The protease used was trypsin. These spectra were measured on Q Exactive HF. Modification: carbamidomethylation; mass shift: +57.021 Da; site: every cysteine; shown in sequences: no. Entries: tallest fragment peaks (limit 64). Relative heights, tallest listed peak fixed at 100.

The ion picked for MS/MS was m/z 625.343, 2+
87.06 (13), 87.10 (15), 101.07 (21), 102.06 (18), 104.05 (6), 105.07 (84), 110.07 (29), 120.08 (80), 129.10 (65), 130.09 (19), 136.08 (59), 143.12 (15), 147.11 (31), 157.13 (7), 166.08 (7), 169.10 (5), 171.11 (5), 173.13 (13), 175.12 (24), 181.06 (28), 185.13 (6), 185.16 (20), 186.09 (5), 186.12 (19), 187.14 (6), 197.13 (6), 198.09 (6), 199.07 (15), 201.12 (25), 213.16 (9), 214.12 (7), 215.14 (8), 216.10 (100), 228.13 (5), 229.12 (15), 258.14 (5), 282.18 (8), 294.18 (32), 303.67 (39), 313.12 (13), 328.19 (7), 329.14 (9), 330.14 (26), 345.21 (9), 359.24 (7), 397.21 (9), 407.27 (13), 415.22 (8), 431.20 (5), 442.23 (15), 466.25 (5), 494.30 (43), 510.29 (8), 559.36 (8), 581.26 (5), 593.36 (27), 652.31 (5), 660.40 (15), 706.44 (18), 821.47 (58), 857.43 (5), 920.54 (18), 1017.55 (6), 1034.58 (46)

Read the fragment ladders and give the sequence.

The neutral mass of the precursor (m/z 625.343, 2+) is 1248.671 Da.

y ladder, read from the C-terminal end, beginning with water plus a proton (19.018):
y1 147.11: +128.09 = K
y2 294.18: +147.07 = F
y3 407.27: +113.09 = L/I
y4 494.30: +87.03 = S
y5 593.36: +99.06 = V
y6 706.44: +113.08 = L/I
y7 821.47: +115.03 = D
y8 920.54: +99.07 = V
y9 1034.58: +114.04 = N
Between the last y ion and the whole peptide (MH+): 215.10 = a gap that could be N + T, or Q + S

b series, N-terminal residue first, counted from a proton (1.007):
b2 216.10: +215.09 = a gap that could be N + T, or Q + S
b3 330.14: +114.04 = N

Partial sequence: [gap 215.09]NVDLVSLFK. Any L could be I.

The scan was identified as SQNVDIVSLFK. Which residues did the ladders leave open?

215.09 Da is SQ, whose residues add up to 215.091.
The whole peptide comes to 1248.671 Da, against 1248.671 measured.

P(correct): 0.99
Ions assigned:
- N immonium, 87.06
- Q immonium, 101.07
- F immonium, 120.08
- y1-H2O, 129.10
- y1-NH3, 130.09
- y1, 147.11
- internal SL-CO, 173.13
- internal IV-CO, 185.16
- internal NV-CO, 186.12
- b2-H2O, 198.09
- b2-NH3, 199.07
- internal SL, 201.12
- internal IV, 213.16
- internal NV, 214.12
- b2, 216.10
- internal DI, 229.12
- y2, 294.18
- b3-NH3, 313.12
- internal VDI, 328.19
- internal NVD, 329.14
- b3, 330.14
- y6-NH3(2+), 345.21
- y3, 407.27
- internal DIVS, 415.22
- internal NVDI, 442.23
- y4, 494.30
- y5, 593.36
- y6, 706.44
- y7, 821.47
- y8, 920.54
- y9-NH3, 1017.55
- y9, 1034.58